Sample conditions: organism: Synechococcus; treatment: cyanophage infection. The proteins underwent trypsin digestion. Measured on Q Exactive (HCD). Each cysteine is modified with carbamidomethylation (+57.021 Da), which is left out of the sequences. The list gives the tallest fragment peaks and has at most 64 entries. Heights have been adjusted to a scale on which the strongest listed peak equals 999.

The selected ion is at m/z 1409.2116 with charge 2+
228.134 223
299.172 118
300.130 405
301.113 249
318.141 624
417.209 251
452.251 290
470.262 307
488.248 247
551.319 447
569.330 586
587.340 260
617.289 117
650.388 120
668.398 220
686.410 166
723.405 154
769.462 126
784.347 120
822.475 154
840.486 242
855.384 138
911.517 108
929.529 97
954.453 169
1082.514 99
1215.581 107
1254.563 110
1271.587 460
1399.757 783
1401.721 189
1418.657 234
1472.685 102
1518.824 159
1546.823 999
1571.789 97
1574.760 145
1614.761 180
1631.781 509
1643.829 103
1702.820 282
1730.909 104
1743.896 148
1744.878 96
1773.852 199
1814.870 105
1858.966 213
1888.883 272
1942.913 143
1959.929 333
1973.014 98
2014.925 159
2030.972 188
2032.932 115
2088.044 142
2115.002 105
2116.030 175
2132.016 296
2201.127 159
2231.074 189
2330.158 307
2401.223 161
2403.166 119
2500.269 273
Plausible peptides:
1) SVVTTVVTAADAAGRFPSQNDLEAVQGN, 99%
Molecular formula: C119H193N35O44
Calculated monoisotopic mass: 2816.3941 Da
Share of listed intensity explained: 75%
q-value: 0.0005
Observed mass: 2816.409 Da
Labelled peaks:
internal VQ: 228.134
internal AVQ: 299.172
y3-H2O: 300.130
y3-NH3: 301.113
y3: 318.141
y4: 417.209
b5-H2O: 470.262
y5: 488.248
b6-H2O: 569.330
b6: 587.340
y6: 617.289
b7-H2O: 668.398
b7: 686.410
b9-H2O: 840.486
b10-H2O: 911.517
b10: 929.529
y12-NH3: 1254.563
y12: 1271.587
b15: 1399.757
y13: 1418.657
a16: 1518.824
b16: 1546.823
y14: 1574.760
y15-NH3: 1614.761
y15: 1631.781
y16: 1702.820
b18: 1730.909
y17: 1773.852
b19: 1858.966
y18: 1888.883
y19: 1959.929
b20: 1973.014
y20: 2030.972
b21: 2088.044
y21: 2132.016
b22: 2201.127
y22: 2231.074
b23: 2330.158
b24: 2401.223
b25: 2500.269